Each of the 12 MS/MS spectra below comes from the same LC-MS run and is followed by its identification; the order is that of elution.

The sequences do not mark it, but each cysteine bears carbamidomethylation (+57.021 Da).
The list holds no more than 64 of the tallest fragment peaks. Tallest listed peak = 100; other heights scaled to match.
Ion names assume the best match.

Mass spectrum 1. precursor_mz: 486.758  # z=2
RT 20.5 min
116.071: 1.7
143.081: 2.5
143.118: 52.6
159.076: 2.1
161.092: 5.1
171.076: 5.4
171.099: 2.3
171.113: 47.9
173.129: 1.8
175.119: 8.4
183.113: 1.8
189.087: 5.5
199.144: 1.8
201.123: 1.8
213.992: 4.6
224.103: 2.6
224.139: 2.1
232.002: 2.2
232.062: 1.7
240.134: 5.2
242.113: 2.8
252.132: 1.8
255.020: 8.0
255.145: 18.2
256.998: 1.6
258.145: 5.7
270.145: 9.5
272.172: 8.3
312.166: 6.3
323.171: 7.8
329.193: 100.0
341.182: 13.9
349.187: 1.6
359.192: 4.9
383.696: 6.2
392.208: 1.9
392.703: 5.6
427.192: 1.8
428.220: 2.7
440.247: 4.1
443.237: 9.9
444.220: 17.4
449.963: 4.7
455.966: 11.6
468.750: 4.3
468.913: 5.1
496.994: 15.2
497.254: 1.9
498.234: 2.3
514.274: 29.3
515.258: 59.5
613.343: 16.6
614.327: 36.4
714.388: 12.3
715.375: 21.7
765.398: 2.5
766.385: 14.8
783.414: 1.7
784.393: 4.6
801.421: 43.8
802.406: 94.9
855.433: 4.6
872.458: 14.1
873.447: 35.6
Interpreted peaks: y1 = 175.12, y2 = 272.17, y3 = 329.19, y4 = 444.22, y5 = 515.26, y6 = 614.33, y7 = 715.38, y8 = 802.41, y9 = 873.45, b2 = 171.11, b3 = 258.15, b4 = 359.19, y2-NH3 = 255.15, y3-NH3 = 312.17, y4-NH3 = 427.19, y5-NH3 = 498.23, y7-H2O^2 = 349.19, y8-H2O = 784.39, y8-H2O^2 = 392.70, y9-H2O = 855.43, y9-H2O^2 = 428.22, b3-H2O = 240.13, b4-H2O = 341.18, b5-H2O = 440.25, a2 = 143.12, AS internal = 159.08, ST-CO internal = 161.09, ST-H2O internal = 171.08, TV-CO internal = 173.13, TV-H2O internal = 183.11, ST internal = 189.09, TV internal = 201.12
Candidates, best first:
  VASTVAN(+0.98)GPR	99%
PTMs: deamidation on N7
Intensity explained: 70%
Organism: Homo sapiens
Measured neutral mass: 971.501 Da
Order taken from the database: none

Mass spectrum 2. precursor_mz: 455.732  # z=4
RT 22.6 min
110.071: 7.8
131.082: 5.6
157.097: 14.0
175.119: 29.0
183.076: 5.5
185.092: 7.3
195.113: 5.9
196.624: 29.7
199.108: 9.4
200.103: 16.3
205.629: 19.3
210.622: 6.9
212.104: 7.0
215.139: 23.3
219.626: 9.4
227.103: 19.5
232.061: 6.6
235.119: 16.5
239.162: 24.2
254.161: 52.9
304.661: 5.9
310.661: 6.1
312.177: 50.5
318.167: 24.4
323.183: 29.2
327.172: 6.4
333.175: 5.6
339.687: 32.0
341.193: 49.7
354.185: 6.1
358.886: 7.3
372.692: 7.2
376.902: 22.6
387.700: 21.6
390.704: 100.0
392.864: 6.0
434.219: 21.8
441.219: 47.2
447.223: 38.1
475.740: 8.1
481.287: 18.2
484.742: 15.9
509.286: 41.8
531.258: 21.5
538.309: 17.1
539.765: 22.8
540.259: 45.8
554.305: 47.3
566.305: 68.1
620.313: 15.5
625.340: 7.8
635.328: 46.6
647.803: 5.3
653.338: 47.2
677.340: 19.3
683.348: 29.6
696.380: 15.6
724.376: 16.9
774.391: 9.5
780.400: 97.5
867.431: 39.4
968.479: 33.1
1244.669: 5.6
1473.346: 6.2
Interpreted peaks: y1 = 175.12, y2 = 312.18, y3 = 441.22, y4 = 554.31, y5 = 683.35, y6 = 780.40, y6^2 = 390.70, y7 = 867.43, y7^2 = 434.22, y8 = 968.48, y8^2 = 484.74, b2 = 254.16, b3 = 341.19, b4^2 = 219.63, b5 = 509.29, b6 = 566.31, b7 = 653.34, b7^2 = 327.17, b8 = 724.38, y5-H2O^2 = 333.18, y8-H2O^2 = 475.74, y9-H2O^2 = 539.77, y9-NH3^2 = 540.26, y12-NH3^2 = 647.80, b3-H2O = 323.18, b4-H2O^2 = 210.62, b7-H2O = 635.33, b7-H2O^2 = 318.17, a5 = 481.29, a6 = 538.31, a7 = 625.34, a8 = 696.38, PS-CO internal = 157.10, PS internal = 185.09, PE-CO internal = 199.11, AQ internal = 200.10, PE internal = 227.10, imm. H = 110.07
Candidates, best first:
  RPSPAGSAQTSPELEHR	99%
PTMs: none
Intensity explained: 75%
Organism: Homo sapiens
Measured neutral mass: 1818.899 Da
Order taken from the database: R1-P2

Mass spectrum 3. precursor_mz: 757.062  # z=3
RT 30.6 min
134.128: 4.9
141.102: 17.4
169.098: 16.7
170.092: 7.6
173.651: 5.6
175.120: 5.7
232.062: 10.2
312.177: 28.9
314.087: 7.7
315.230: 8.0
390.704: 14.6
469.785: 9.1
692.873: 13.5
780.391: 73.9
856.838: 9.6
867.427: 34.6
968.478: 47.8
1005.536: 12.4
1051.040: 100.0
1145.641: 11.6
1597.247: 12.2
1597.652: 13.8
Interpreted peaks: y1 = 175.12, y2 = 312.18, y6 = 780.39, y6^2 = 390.70, y7 = 867.43, y8 = 968.48, y20^2 = 1051.04, b2 = 169.10, b15-H2O^2 = 692.87, a2 = 141.10
Candidates, best first:
  PAPLARPSPAGSAQTSPELEHR	90%
PTMs: none
Intensity explained: 76%
Organism: Homo sapiens
Measured neutral mass: 2268.164 Da
Order taken from the database: P1-A2, P3-Q14, P17-E20

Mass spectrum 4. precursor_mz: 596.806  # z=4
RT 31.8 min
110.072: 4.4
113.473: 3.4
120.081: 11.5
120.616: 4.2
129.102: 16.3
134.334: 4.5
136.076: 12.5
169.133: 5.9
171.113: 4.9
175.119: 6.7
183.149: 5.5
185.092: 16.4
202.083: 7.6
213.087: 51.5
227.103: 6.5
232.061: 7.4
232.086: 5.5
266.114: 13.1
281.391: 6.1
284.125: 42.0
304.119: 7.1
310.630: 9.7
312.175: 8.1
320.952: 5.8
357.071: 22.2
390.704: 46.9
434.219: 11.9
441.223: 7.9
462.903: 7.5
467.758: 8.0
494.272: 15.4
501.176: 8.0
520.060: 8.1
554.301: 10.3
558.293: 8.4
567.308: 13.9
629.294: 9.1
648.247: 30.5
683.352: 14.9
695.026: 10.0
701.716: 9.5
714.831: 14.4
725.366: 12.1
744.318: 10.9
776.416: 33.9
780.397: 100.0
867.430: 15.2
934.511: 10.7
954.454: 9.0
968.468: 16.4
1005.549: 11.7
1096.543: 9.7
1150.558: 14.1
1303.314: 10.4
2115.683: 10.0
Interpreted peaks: y1 = 175.12, y2 = 312.18, y3 = 441.22, y4 = 554.30, y5 = 683.35, y6 = 780.40, y6^2 = 390.70, y7 = 867.43, y7^2 = 434.22, y8 = 968.47, y9 = 1096.54, b2 = 213.09, b3 = 284.13, y10-NH3 = 1150.56, b3-H2O = 266.11, a2 = 185.09, PE internal = 227.10, imm. H = 110.07
Candidates, best first:
  DPAPLARPSPAGSAQTSPELEHR	99%
PTMs: none
Intensity explained: 50%
Organism: Homo sapiens
Measured neutral mass: 2383.195 Da
Order taken from the database: D1-P2, P4-A14

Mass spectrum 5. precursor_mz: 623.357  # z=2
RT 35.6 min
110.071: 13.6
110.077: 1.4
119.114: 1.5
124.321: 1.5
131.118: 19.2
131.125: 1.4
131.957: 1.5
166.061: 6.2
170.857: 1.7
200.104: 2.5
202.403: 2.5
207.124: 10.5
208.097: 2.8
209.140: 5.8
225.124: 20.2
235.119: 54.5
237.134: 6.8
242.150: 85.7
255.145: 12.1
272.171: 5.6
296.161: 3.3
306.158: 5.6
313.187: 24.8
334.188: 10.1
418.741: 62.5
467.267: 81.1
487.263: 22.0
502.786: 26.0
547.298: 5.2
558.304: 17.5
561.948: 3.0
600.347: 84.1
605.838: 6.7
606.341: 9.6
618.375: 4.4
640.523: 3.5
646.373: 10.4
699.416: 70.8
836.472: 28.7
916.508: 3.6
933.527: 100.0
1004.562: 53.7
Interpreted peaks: y2 = 272.17, y4 = 487.26, y5 = 600.35, y6 = 699.42, y7 = 836.47, y7^2 = 418.74, y8 = 933.53, y8^2 = 467.27, y9 = 1004.56, y9^2 = 502.79, b2 = 242.15, b3 = 313.19, b5 = 547.30, b6 = 646.37, y2-NH3 = 255.15, y8-NH3 = 916.51, y10-NH3^2 = 558.30, b2-NH3 = 225.12, b3-NH3 = 296.16, a6 = 618.38, QA internal = 200.10, PH-CO internal = 207.12, HV-CO internal = 209.14, PH internal = 235.12, HV internal = 237.13, APH internal = 306.16, PHV internal = 334.19, imm. H = 110.07
Candidates, best first:
  LQAPHVLSQPR	99%
PTMs: none
Intensity explained: 93%
Organism: Homo sapiens
Measured neutral mass: 1244.699 Da
Order taken from the database: L1-Q2, S8-Q9, P10-R11

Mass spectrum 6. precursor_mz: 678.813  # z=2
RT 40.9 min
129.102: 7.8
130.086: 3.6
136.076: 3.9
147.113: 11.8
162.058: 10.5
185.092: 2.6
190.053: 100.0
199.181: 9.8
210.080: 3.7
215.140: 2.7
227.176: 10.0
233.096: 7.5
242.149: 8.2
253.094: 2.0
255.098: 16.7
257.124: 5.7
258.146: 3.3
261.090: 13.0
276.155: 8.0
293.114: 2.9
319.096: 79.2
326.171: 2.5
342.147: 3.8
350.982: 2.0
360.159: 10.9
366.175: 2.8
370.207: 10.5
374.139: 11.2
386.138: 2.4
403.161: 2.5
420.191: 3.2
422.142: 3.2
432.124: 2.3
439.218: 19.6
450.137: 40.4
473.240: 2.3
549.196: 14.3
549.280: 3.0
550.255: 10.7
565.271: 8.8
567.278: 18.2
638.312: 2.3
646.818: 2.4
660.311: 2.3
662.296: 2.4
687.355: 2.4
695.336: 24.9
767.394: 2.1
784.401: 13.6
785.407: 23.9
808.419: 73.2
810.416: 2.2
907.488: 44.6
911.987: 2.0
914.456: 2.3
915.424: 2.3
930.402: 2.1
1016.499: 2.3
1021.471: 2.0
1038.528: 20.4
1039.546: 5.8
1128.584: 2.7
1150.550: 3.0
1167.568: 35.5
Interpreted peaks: y1 = 147.11, y2 = 276.16, y3 = 439.22, y4 = 567.28, y5 = 695.34, y6 = 808.42, y7 = 907.49, y8 = 1038.53, y9 = 1167.57, b1 = 190.05, b2 = 319.10, b3 = 450.14, y1-H2O = 129.10, y1-NH3 = 130.09, y2-H2O = 258.15, y4-NH3 = 550.26, y9-NH3 = 1150.55, b2-CH4SO = 255.10, b3-CH4SO = 386.14, b3-H2O = 432.12, a1 = 162.06, a3 = 422.14, EM-CO internal = 233.10, IQ internal = 242.15, QQ internal = 257.12, EM internal = 261.09, YE internal = 293.11, EMV-H2O internal = 342.15, EMV internal = 360.16, IQQ internal = 370.21, QQY internal = 420.19, EMVI internal = 473.24, imm. Y = 136.08
Candidates, best first:
  (+42.01)-M(+15.99)EMVIQQYEK	99%
PTMs: acetylation on the N-terminus and oxidation on M1
Intensity explained: 80%
Organism: Homo sapiens
Measured neutral mass: 1355.611 Da
Order taken from the database: none

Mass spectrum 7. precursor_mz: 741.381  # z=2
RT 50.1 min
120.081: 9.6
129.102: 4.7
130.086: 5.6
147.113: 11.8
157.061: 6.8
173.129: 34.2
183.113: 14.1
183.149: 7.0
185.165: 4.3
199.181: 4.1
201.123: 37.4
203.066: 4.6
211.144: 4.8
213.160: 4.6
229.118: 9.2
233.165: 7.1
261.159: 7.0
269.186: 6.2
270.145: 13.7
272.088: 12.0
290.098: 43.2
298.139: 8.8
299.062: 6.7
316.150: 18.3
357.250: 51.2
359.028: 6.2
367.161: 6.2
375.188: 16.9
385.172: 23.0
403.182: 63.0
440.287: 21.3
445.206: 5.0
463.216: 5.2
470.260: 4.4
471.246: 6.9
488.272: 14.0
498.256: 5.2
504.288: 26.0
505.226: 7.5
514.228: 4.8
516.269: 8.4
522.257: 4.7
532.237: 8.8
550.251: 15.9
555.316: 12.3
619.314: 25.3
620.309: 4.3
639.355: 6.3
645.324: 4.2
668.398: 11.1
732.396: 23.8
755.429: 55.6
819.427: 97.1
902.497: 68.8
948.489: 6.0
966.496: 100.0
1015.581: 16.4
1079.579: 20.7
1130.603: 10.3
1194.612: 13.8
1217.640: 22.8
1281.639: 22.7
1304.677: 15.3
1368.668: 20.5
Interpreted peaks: y1 = 147.11, y3 = 357.25, y4 = 504.29, y5 = 619.31, y6 = 732.40, y7 = 819.43, y8 = 966.50, y9 = 1079.58, y10 = 1194.61, y11 = 1281.64, y12 = 1368.67, b2 = 201.12, b4 = 403.18, b5 = 516.27, y1-H2O = 129.10, y1-NH3 = 130.09, y4-CH4SO = 440.29, y5-CH4SO = 555.32, y6-CH4SO = 668.40, y7-CH4SO = 755.43, y8-CH4SO = 902.50, y8-H2O = 948.49, y9-CH4SO = 1015.58, y10-CH4SO = 1130.60, y11-CH4SO = 1217.64, y12-CH4SO = 1304.68, b2-H2O = 183.11, b3-H2O = 270.15, b4-H2O = 385.17, b5-H2O = 498.26, b6-H2O = 645.32, a2 = 173.13, a4 = 375.19, a5 = 488.27, PL-CO internal = 183.15, SD internal = 203.07, PL internal = 211.14, DL internal = 229.12, LF-CO internal = 233.17, LF internal = 261.16, SSD-H2O internal = 272.09, SSD internal = 290.10, SDL-H2O internal = 298.14, SDL internal = 316.15, SDLF internal = 463.22, imm. F = 120.08
Candidates, best first:
  ISSDLFSLDM(+15.99)PLK	99%
PTMs: oxidation on M10
Intensity explained: 90%
Organism: Homo sapiens
Measured neutral mass: 1480.747 Da
Order taken from the database: P11-L12

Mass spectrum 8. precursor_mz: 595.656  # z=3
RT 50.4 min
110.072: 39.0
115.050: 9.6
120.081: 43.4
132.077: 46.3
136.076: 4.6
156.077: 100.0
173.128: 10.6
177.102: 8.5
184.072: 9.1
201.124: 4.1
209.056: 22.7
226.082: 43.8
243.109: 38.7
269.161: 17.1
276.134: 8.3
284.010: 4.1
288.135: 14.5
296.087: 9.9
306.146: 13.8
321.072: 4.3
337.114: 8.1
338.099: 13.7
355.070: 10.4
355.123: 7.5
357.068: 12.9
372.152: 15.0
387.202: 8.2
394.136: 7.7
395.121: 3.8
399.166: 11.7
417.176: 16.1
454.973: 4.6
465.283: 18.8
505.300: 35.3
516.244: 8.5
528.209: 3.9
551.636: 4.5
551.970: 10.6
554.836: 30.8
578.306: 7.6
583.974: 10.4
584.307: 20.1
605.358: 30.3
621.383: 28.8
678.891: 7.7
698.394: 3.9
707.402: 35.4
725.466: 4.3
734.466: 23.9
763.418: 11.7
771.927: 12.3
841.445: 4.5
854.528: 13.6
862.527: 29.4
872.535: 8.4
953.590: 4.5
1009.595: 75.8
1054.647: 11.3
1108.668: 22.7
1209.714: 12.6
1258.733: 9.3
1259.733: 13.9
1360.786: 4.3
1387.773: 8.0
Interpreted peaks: y1 = 156.08, y2 = 269.16, y4 = 465.28, y5 = 621.38, y6 = 734.47, y7 = 862.53, y8 = 1009.60, y8^2 = 505.30, y9 = 1108.67, y9^2 = 554.84, y10 = 1209.71, y10^2 = 605.36, y11^2 = 678.89, y12^2 = 707.40, y13^2 = 771.93, b2 = 243.11, b3 = 372.15, y12-H2O^2 = 698.39, y13-NH3^2 = 763.42, b2-NH3 = 226.08, b3-NH3 = 355.12, TV-CO internal = 173.13, TV internal = 201.12, FQ internal = 276.13, GFT-H2O internal = 288.14, GFT internal = 306.15, imm. H = 110.07, imm. F = 120.08
Candidates, best first:
  NQEGFTVFQIRPVIH	99%
PTMs: none
Intensity explained: 67%
Organism: Homo sapiens
Measured neutral mass: 1783.946 Da
Order taken from the database: N1-Q2, P12-V13

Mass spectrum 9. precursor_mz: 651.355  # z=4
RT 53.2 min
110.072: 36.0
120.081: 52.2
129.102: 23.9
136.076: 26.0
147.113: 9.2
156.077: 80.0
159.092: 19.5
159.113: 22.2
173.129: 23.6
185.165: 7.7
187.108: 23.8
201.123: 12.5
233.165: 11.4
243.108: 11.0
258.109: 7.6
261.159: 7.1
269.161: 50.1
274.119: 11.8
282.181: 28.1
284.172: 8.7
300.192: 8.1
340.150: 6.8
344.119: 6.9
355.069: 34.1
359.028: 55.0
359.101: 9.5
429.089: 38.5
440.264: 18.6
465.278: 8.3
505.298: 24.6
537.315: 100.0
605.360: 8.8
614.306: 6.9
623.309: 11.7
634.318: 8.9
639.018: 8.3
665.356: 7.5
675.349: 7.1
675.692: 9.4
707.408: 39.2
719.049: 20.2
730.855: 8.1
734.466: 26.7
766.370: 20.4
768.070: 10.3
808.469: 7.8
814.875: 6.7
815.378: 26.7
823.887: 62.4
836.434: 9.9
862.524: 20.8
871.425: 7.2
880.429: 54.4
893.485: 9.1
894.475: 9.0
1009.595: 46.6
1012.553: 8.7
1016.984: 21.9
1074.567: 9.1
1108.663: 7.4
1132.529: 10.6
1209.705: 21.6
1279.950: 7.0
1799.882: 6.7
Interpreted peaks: y1 = 156.08, y2 = 269.16, y4 = 465.28, y6 = 734.47, y7 = 862.52, y8 = 1009.60, y8^2 = 505.30, y9 = 1108.66, y10 = 1209.71, y10^2 = 605.36, y12^2 = 707.41, y18^3 = 719.05, y19^3 = 768.07, b2 = 187.11, b3 = 300.19, b11^2 = 623.31, y17-NH3^2 = 1012.55, b3-H2O = 282.18, b11-H2O^2 = 614.31, a2 = 159.11, SL-CO internal = 173.13, SL internal = 201.12, LF-CO internal = 233.17, NQ internal = 243.11, QE internal = 258.11, LF internal = 261.16, imm. H = 110.07, imm. F = 120.08
Candidates, best first:
  VSLFNQKNQEGFTVFQIRPVIH picked at isotope +1	90%
PTMs: none
Intensity explained: 48%
Organism: Homo sapiens
Measured neutral mass: 2601.391 Da (M+1 peak)
Order taken from the database: V1-S2, N5-E10, I17-R18, P19-V20

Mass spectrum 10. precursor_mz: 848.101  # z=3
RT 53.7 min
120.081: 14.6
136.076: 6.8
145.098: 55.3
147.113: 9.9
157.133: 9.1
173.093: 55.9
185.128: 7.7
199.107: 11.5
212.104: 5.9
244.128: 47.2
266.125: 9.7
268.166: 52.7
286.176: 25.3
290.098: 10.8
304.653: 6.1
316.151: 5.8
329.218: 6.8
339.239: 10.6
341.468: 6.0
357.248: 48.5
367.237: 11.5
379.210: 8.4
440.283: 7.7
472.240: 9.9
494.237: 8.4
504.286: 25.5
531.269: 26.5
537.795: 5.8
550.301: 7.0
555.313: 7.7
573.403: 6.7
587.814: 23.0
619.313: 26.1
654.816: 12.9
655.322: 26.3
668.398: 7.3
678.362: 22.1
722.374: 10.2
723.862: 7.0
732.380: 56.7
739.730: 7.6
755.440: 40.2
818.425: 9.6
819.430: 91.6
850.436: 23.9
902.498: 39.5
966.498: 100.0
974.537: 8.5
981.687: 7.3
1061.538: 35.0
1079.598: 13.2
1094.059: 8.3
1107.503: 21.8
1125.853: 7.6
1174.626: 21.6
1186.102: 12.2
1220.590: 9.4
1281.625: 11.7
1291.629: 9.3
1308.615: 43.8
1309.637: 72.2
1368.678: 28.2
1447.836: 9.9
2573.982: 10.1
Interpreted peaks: y1 = 147.11, y3 = 357.25, y4 = 504.29, y5 = 619.31, y7 = 819.43, y8 = 966.50, y9 = 1079.60, y11 = 1281.63, y12 = 1368.68, b2 = 173.09, b3 = 244.13, b5 = 472.24, b7 = 722.37, b8 = 850.44, b10 = 1061.54, b10^2 = 531.27, b11 = 1174.63, b11^2 = 587.81, y3-H2O = 339.24, y4-CH4SO = 440.28, y5-CH4SO = 555.31, y6-CH4SO = 668.40, y8-CH4SO = 902.50, y13-H2O^2 = 732.38, a2 = 145.10, AI-CO internal = 157.13, AI internal = 185.13, PN internal = 212.10, HQ internal = 266.13, SSD internal = 290.10, SDL internal = 316.15, IHQ internal = 379.21, DIHQ internal = 494.24, imm. F = 120.08
Candidates, best first:
  TAAIDIHQPNISSDLFSLDM(+15.99)PLK	99%
PTMs: oxidation on M20
Intensity explained: 64%
Organism: Homo sapiens
Measured neutral mass: 2541.281 Da
Order taken from the database: T1-A2, I4-D5, I6-H7, P9-N10, S13-D14, S17-L18, P21-L22

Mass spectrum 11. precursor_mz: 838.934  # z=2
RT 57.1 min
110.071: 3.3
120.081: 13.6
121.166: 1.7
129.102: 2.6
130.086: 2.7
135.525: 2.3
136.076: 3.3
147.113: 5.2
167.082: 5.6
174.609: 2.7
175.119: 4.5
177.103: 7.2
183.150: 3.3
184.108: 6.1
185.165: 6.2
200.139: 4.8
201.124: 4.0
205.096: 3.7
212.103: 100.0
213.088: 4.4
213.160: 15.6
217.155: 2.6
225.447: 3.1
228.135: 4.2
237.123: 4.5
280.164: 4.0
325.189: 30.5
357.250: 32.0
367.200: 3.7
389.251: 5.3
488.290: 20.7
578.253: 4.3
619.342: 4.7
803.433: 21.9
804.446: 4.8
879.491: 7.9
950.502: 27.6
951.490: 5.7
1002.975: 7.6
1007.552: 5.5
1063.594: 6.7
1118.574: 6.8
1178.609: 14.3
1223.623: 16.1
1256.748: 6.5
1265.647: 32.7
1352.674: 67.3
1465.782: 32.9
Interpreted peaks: y1 = 147.11, y3 = 357.25, y4 = 488.29, y7 = 803.43, y8 = 950.50, y9 = 1063.59, y10 = 1178.61, y11 = 1265.65, y12 = 1352.67, b2 = 212.10, b3 = 325.19, y1-H2O = 129.10, y1-NH3 = 130.09, a2 = 184.11, NI-CO internal = 200.14, IS internal = 201.12, NI internal = 228.14, imm. F = 120.08
Candidates, best first:
  PNISSDLFSLDMPLK	99%
PTMs: none
Intensity explained: 68%
Organism: Homo sapiens
Measured neutral mass: 1675.853 Da
Order taken from the database: P1-N2, S9-D11, P13-L14

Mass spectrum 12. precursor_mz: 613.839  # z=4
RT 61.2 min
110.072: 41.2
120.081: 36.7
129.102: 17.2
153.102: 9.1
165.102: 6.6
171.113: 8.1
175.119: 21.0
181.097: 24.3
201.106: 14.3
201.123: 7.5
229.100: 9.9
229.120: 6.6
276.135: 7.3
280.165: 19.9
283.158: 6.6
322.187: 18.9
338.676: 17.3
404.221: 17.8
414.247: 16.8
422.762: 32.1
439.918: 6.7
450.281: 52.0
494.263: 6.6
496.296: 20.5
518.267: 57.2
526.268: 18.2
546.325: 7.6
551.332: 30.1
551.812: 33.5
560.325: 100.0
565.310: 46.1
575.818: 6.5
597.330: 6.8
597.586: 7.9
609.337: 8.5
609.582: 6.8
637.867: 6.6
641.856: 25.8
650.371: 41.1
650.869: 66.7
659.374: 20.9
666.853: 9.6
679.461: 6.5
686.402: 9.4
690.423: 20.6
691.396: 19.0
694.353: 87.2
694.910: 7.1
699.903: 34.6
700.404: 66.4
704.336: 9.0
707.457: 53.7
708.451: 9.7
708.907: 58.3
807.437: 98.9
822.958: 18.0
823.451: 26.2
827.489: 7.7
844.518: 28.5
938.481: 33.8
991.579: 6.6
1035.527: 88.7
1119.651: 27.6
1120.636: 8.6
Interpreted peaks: y1 = 175.12, y2 = 322.19, y3 = 450.28, y4 = 565.31, y4^2 = 283.16, y5 = 694.35, y6 = 807.44, y6^2 = 404.22, y7 = 938.48, y8 = 1035.53, y8^2 = 518.27, y11^2 = 666.85, b6 = 707.46, b7 = 844.52, b7^2 = 422.76, b8 = 991.58, b8^2 = 496.30, b9 = 1119.65, b9^2 = 560.33, b11^2 = 659.37, b11^3 = 439.92, b12^2 = 708.91, b14^2 = 822.96, y5-H2O^2 = 338.68, b6-NH3 = 690.42, b7-NH3 = 827.49, b7-NH3^2 = 414.25, b9-NH3^2 = 551.81, b11-H2O^2 = 650.37, b11-NH3^2 = 650.87, b12-H2O^2 = 699.90, b12-NH3^2 = 700.40, a6 = 679.46, prec-NH3^4 = 609.34, PM-CO internal = 201.11, TV internal = 201.12, PM internal = 229.10, FQ internal = 276.14, PTVPM internal = 526.27, imm. H = 110.07, imm. F = 120.08, prec-NH3^4+i = 609.58
Candidates, best first:
  QIRPVIHFQPTVPMLEDKFR picked at isotope +1	90%
PTMs: none
Intensity explained: 83%
Organism: Homo sapiens
Measured neutral mass: 2451.327 Da (M+1 peak)
Order taken from the database: Q1-I6, P10-T11

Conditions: Taxon: Homo sapiens. Fragment ions were generated by HCD.